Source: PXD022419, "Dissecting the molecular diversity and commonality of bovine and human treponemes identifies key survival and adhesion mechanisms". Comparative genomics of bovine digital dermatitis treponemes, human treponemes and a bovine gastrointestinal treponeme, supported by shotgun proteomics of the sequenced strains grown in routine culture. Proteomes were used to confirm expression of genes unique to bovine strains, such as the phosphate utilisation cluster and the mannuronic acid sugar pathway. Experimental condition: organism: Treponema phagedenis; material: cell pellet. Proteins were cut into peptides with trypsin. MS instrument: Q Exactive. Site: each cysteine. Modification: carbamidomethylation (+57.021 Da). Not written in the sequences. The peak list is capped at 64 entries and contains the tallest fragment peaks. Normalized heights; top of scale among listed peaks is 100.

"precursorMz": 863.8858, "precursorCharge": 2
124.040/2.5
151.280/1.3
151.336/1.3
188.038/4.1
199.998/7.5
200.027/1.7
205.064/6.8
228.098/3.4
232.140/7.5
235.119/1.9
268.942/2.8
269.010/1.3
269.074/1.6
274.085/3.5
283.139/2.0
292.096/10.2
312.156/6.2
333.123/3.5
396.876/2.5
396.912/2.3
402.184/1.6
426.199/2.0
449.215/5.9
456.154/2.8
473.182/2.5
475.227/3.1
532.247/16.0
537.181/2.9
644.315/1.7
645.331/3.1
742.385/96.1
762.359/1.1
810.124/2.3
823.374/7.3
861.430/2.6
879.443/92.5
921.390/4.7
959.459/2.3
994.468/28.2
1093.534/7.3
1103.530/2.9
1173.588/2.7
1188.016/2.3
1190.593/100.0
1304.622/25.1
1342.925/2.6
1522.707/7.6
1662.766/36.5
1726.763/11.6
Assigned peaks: y2 +GR 232.140, y5 +GGE 475.227, y6 +G 532.247, y7 +L 645.331, y8 +P 742.385, y9 +H 879.443, y10 +D 994.468, y11 +V 1093.534, y12 +P 1190.593, y13 +N 1304.622, y15 +SM 1522.707, b2 +GM[Oxidation] 205.064, b3 +S 292.096, b5 +MN 537.181, y9-H2O 861.430, b3-CH4SO 228.098, b3-H2O 274.085, b5-CH4SO 473.182, b9-CH4SO 921.390, precursor 1726.763, int. HP 235.119, int. PVD 312.156, int. SMN 333.123, int. NPVD 426.199, int. PVDH 449.215
Top candidate: GM[Oxidation]SMNPVDHPLGGGEGR [secure]
Mods: oxidation on M2
Share of listed intensity explained: 82%
Cleavages seen: 12 of 16
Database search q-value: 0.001
Protein: Large ribosomal subunit protein uL2 (rplB, A0A0B7GXP4)
Observed mass: 1725.757 Da